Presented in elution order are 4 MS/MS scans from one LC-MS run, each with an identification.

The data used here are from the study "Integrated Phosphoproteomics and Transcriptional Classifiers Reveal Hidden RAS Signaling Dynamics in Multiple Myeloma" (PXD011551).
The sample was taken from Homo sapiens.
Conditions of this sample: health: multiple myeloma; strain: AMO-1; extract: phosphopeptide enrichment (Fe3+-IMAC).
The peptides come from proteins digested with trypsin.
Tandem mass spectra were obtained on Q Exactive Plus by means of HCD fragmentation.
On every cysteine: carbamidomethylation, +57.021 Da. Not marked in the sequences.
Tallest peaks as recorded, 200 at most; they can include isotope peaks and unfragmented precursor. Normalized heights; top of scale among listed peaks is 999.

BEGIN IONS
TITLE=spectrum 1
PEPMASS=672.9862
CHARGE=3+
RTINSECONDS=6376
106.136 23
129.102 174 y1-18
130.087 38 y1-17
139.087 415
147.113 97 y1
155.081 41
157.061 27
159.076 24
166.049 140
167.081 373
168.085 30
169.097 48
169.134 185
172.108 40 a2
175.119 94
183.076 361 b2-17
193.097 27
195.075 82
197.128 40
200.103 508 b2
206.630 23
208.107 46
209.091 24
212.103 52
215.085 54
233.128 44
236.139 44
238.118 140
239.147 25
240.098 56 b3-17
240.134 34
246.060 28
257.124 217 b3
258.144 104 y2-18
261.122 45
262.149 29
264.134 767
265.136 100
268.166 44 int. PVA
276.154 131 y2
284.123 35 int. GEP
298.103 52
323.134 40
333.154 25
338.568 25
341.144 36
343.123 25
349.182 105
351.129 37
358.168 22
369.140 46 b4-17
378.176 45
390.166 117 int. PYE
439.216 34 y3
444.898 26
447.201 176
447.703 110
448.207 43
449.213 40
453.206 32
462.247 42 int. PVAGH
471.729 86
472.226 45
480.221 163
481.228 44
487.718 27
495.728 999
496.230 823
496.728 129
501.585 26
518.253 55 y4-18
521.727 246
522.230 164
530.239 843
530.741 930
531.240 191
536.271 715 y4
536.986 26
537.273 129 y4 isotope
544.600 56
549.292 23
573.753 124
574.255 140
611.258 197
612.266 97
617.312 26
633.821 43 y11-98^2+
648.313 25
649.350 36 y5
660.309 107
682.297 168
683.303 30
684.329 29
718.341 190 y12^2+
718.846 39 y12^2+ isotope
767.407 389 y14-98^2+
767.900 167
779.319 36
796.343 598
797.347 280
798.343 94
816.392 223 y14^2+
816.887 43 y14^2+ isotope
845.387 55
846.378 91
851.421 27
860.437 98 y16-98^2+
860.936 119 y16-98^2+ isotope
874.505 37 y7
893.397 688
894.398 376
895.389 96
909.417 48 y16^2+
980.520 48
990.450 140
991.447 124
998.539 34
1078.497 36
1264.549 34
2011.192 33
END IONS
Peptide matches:
- AQGEPVAGHES(+79.97)PKIPYEK	0.99
Molecular formula: C86H134N23O31P
Calculated monoisotopic mass: 2015.9354 Da
Intensity explained: 25%
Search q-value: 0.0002
From protein: Protein transport protein Sec31A (SEC31A, O94979)
Residues: 789-806
Organism: Homo sapiens

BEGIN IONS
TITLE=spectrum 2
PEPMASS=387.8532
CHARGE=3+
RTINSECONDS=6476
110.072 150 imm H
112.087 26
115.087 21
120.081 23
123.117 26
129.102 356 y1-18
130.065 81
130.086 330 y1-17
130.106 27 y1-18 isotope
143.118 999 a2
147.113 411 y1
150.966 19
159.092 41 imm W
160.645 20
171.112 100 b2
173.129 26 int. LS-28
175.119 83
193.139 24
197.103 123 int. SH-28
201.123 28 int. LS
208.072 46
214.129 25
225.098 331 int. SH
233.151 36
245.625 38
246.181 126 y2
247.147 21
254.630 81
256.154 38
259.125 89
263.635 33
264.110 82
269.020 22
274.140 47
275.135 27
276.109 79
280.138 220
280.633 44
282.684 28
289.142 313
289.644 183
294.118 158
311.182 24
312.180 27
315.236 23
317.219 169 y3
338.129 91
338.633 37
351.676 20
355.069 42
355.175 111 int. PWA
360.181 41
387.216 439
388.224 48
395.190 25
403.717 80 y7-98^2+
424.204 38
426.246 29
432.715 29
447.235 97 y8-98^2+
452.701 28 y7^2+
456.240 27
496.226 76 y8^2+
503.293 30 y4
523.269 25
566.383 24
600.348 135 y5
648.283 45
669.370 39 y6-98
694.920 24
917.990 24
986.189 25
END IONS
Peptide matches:
- GLSHS(+79.97)PWAVK	0.98
Molecular formula: C50H77N14O16P
Calculated monoisotopic mass: 1160.5380 Da
Intensity explained: 56%
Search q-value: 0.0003
From protein: Lymphokine-activated killer T-cell-originated protein kinase (PBK, Q96KB5)
Residues: 55-64
Organism: Homo sapiens

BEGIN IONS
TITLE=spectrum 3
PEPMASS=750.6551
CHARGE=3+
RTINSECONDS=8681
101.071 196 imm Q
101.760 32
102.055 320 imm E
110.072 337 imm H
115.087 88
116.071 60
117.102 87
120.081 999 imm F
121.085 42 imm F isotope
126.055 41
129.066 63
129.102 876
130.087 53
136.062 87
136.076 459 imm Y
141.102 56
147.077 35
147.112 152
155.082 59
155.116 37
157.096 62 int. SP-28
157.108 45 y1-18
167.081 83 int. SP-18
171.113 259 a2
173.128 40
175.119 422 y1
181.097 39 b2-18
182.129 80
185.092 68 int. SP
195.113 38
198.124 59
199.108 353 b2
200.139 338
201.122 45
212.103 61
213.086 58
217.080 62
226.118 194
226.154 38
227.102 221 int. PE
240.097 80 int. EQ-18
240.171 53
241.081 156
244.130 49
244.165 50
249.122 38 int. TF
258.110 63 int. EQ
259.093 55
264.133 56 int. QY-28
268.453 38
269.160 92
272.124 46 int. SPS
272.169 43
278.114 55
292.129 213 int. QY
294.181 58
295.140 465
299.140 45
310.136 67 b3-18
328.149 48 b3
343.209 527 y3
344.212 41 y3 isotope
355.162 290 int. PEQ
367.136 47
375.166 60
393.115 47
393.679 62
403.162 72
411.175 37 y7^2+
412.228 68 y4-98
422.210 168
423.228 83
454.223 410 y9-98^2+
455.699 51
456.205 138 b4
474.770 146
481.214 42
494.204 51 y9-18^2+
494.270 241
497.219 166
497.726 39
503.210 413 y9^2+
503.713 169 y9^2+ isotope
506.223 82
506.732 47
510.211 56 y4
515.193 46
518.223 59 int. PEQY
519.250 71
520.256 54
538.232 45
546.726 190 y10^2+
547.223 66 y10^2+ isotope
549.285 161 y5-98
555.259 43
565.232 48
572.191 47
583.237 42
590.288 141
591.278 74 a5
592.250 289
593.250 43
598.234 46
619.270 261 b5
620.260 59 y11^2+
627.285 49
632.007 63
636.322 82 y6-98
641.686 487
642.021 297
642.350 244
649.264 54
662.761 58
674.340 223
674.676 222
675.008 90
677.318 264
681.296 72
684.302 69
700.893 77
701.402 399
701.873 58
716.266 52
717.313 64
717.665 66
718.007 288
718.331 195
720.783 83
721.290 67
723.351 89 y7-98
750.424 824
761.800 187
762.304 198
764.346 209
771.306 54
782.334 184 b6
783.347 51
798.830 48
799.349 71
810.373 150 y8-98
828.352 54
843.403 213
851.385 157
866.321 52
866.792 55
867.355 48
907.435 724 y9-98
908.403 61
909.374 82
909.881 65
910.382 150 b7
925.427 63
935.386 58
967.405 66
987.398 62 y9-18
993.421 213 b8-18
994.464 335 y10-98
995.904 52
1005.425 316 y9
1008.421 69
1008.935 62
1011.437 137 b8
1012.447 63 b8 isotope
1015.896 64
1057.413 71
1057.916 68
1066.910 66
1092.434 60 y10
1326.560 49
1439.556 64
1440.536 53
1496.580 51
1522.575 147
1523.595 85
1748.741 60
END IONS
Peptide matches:
- TPEQYYQTFSPSSSHS(+79.97)PAR	0.98
Molecular formula: C95H137N26O36P
Calculated monoisotopic mass: 2248.9426 Da
Intensity explained: 43%
From protein: Retinoic acid-induced protein 1 (RAI1, Q7Z5J4)
Residues: 330-348
Organism: Homo sapiens

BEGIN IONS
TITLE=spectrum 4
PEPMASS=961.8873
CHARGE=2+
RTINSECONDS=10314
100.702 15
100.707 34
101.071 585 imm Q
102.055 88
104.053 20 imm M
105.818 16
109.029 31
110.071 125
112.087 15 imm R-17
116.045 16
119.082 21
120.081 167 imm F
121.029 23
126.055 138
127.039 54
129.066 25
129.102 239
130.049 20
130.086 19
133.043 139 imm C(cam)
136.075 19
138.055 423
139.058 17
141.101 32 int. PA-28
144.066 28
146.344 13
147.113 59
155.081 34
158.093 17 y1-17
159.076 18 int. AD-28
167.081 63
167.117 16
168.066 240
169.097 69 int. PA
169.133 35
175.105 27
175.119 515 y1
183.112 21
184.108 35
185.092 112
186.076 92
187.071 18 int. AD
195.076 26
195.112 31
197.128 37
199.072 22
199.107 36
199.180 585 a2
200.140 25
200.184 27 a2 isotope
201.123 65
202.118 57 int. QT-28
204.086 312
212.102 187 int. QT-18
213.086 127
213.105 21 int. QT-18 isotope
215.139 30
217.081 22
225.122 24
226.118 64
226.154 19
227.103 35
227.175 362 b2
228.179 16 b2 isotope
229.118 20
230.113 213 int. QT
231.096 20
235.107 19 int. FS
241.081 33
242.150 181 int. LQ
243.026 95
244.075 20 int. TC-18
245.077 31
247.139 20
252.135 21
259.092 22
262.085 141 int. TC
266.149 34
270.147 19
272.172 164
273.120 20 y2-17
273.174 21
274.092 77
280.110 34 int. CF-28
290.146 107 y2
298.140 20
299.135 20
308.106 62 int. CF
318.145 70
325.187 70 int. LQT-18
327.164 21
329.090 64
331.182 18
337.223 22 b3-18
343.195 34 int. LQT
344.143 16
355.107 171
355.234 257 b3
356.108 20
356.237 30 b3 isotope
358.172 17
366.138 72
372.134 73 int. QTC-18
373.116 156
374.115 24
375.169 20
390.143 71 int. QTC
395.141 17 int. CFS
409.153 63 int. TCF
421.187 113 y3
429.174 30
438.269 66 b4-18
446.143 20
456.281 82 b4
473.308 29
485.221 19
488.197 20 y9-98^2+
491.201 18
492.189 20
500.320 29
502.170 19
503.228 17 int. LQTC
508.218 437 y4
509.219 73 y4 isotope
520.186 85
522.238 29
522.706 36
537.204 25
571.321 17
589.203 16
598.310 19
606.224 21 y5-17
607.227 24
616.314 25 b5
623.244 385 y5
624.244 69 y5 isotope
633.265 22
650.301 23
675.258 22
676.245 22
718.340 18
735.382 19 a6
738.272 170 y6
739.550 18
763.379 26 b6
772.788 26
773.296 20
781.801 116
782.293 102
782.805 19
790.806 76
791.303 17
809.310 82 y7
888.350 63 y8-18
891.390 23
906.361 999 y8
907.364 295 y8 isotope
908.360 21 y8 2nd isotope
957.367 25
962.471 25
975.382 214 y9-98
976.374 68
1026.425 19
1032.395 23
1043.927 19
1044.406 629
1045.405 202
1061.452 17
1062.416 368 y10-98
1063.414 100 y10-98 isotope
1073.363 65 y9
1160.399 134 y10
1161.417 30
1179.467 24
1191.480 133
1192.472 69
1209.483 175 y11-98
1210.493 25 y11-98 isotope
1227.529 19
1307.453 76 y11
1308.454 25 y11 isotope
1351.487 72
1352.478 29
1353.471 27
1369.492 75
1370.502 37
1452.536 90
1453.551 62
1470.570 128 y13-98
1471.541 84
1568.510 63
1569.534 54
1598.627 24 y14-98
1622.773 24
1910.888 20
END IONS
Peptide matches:
- LLQTCFSS(+79.97)PADDSMDR	0.99
Molecular formula: C75H120N21O32PS2
Calculated monoisotopic mass: 1921.7587 Da
Intensity explained: 55%
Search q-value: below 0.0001
From protein: Hsp70-binding protein 1 (HSPBP1, Q9NZL4)
Residues: 344-359
Organism: Homo sapiens